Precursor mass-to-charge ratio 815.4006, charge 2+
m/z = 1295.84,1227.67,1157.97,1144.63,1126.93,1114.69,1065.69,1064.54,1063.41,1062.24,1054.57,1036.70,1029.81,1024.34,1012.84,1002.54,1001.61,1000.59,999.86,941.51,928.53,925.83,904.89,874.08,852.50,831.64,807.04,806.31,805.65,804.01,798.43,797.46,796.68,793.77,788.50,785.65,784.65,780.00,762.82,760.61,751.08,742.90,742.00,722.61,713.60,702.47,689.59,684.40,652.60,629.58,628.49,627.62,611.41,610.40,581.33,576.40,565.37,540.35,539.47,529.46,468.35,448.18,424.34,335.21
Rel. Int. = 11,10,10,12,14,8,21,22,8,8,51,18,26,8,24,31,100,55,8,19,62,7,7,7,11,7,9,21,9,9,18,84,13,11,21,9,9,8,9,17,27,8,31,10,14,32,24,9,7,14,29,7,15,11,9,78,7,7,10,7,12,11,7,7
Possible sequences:
1. [Acetyl]-SGPTTDTPAAIQIC[Carbamidomethyl]R | 99%
Elemental formula: C67H112N20O25S | Calculated mass: 1628.7828 Da | Mass error: +2.3 ppm | Matched intensity: 40% | Observed mass: 1628.787 Da
Marked peaks: 335.21 y2, 448.18 y3, 576.40 y4, 689.59 y5, 760.61 y6, 831.64 y7, 928.53 y8, 1029.81 y9, 1144.63 y10, 722.61 y13 2+, 751.08 y14 2+, 702.47 b7, 941.51 b10, 1054.57 b11, 1295.84 b13, 1227.67 y11-H2O, 742.00 y14-H2O 2+, 468.35 b5-H2O, 684.40 b7-H2O, 852.50 b9-H2O, 1036.70 b11-H2O

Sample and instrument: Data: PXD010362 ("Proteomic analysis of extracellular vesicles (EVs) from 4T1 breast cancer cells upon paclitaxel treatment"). Origin (species): Mus musculus. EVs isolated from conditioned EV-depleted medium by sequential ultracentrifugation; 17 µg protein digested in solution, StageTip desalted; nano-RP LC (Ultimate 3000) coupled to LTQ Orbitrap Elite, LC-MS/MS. Sample details: strain: 4T1; material: extracellular vesicles; treatment: vehicle (cremophor); time: 72 h; medium: EV-depleted medium with 5% FBS. Spectrometer: LTQ Orbitrap Elite. The fragment scans are low resolution (about ±0.5 m/z).